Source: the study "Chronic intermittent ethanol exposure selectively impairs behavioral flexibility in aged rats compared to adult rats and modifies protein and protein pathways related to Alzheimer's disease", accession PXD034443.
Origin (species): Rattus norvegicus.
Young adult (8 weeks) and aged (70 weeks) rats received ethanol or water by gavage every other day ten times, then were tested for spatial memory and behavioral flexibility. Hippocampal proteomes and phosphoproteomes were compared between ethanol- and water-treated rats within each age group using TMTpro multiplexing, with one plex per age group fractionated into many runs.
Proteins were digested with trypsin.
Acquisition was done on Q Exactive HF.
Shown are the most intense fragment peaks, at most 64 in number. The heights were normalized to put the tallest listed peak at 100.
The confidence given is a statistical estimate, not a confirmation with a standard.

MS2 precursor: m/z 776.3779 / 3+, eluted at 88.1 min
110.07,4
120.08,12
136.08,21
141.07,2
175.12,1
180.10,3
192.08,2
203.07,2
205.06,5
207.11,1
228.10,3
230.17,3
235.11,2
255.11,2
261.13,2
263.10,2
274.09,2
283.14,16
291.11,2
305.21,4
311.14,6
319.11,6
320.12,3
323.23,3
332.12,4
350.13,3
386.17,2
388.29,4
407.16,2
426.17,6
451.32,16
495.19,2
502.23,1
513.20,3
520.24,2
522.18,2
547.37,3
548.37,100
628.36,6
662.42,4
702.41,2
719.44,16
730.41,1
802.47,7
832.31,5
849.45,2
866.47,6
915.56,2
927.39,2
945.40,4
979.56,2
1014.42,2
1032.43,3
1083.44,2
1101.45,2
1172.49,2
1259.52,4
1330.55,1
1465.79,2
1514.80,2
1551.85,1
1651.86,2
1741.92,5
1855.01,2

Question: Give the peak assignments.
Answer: [(451.32, "y1 +K[+304.2071]"), (548.37, "y2 +P"), (662.42, "y3 +N"), (719.44, "y4 +G"), (866.47, "y5 +M[+15.9949]"), (979.56, "y6 +I"), (311.14, "b2 +YF"), (426.17, "b3 +D"), (513.20, "b4 +S"), (832.31, "b7 +FGD"), (945.40, "b8 +L"), (1032.43, "b9 +S"), (702.41, "y4-NH3"), (802.47, "y5-CH4SO"), (849.45, "y5-NH3"), (915.56, "y6-CH4SO"), (495.19, "b4-H2O"), (927.39, "b8-H2O"), (1014.42, "b9-H2O"), (1101.45, "b10-H2O"), (1172.49, "b11-H2O"), (1259.52, "b12-H2O"), (1330.55, "b13-H2O"), (283.14, "a2"), (203.07, "DS internal"), (205.06, "M[+15.9949]G internal"), (207.11, "SF-CO internal"), (235.11, "SF internal"), (261.13, "IM[+15.9949] internal"), (263.10, "FD internal"), (319.11, "M[+15.9949]GN internal"), (320.12, "FGD internal"), (332.12, "FDS-H2O internal"), (350.13, "FDS internal"), (407.16, "DSFG internal"), (120.08, "immonium F"), (136.08, "immonium Y"), (305.21, "tag ion")]

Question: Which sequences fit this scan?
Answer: YFDSFGDLSSASAIM[+15.9949]GNPK[+304.2071]
Certainty: almost certain
Next best: none

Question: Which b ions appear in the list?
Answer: b2, b3, b4, b7, b8 and b9.

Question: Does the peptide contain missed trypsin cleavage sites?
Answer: Zero.

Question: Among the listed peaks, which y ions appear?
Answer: y1, y2, y3, y4, y5 and y6.

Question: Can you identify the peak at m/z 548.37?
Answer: m/z 548.37 is due to y2, that is, the last 2 residues (PK), charge 1+.